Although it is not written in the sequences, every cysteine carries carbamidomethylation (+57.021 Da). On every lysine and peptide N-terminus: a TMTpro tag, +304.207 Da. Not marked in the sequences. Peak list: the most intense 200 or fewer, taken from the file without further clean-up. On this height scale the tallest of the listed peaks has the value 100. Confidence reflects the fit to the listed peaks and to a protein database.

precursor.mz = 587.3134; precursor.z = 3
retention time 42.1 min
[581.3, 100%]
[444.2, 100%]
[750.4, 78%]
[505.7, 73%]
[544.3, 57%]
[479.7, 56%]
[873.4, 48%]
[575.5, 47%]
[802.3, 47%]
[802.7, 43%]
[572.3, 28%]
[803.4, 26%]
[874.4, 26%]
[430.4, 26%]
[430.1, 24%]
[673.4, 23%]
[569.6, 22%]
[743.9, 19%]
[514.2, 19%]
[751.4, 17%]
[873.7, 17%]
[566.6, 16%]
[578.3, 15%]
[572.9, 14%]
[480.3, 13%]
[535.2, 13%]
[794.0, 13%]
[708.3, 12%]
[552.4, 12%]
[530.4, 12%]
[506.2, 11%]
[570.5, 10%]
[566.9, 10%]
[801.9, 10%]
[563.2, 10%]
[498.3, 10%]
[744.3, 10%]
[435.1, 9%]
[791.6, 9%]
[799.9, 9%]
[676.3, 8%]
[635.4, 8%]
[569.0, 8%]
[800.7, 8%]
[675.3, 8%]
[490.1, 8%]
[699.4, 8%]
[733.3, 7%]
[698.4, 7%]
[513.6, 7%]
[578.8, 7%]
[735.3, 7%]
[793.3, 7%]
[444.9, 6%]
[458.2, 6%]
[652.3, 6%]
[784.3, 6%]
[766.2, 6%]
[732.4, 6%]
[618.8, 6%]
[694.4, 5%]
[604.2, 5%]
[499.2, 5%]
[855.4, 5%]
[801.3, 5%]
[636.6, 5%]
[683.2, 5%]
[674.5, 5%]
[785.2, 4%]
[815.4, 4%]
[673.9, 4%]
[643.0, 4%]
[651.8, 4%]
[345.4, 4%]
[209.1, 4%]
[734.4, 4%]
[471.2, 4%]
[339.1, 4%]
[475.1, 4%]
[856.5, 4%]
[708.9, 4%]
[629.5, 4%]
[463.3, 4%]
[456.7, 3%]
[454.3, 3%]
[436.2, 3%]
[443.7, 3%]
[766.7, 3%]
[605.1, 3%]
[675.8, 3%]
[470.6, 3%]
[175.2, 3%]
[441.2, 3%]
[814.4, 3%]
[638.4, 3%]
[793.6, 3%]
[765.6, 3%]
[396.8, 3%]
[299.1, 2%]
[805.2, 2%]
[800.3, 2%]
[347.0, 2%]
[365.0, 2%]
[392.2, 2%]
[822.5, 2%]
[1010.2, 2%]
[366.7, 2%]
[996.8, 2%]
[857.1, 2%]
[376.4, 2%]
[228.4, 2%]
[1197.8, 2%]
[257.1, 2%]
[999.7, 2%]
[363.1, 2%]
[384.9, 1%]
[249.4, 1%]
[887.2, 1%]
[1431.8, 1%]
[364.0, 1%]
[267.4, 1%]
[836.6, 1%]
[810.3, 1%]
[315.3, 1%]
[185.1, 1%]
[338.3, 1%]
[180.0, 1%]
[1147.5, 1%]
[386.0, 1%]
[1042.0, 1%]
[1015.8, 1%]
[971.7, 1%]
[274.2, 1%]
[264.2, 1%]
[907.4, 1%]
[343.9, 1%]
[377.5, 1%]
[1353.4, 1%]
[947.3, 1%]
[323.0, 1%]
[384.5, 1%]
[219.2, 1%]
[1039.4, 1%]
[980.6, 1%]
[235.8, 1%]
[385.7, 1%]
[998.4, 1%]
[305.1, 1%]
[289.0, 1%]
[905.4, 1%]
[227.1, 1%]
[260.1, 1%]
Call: SATADHAETNLAVR (prob. 99%)
Mods: only the fixed ones; Formula: C67[13C]7H123N21[15N]2O26; Calculated monoisotopic mass: 1758.9185 Da; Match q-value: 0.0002; Protein match: DUF3052 domain-containing protein (KY5_2446c, A0A291Q7R5); Position in protein: 2-15; Taxon: Streptomyces formicae
Interpreted peaks:
  175.2 y1
  392.2 b1
  441.2 y4-NH3
  444.2 b6²⁺
  463.3 b2
  479.7 b7²⁺
  505.7 y9²⁺
  535.2 b8-H2O²⁺
  544.3 b8²⁺
  563.2 y10²⁺
  572.3 y5
  581.3 parent-H2O³⁺
  635.4 b4
  651.8 b10²⁺
  673.4 y6
  676.3 y13-NH3²⁺ or y13-H2O²⁺
  708.3 b11²⁺
  732.4 b5-H2O
  743.9 b12²⁺
  750.4 b5
  751.4 b5 M+1
  793.6 b13²⁺
  802.3 y7
  855.4 y8-H2O
  873.4 y8

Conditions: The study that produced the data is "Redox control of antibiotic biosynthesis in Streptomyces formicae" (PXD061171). Origin (species): Streptomyces formicae. Conditions of this sample: material: whole-cell biomass; medium: SFM agar; time: 5 days growth. Proteolysis was carried out with trypsin. Acquisition: CID on Orbitrap Eclipse. MS2 resolution: low (0.5 m/z tolerance).